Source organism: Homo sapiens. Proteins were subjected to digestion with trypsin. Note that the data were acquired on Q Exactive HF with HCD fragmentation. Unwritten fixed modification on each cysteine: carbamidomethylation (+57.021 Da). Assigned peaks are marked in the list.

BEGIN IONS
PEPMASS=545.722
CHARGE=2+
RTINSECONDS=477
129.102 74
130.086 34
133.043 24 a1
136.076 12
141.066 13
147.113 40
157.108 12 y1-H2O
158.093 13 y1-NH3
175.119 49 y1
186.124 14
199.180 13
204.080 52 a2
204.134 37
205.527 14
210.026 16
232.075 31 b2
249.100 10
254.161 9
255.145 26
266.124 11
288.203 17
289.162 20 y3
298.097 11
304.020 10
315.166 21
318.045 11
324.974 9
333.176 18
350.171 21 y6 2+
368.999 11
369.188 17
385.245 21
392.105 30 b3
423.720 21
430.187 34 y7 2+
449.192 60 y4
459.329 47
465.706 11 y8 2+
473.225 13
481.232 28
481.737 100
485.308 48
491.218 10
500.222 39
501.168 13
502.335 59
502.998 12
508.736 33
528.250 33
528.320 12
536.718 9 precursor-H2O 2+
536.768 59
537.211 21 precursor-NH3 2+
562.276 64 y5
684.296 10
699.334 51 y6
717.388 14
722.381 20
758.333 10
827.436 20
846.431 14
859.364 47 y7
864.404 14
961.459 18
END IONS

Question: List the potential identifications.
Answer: {"CACHLCGGR": "99%"}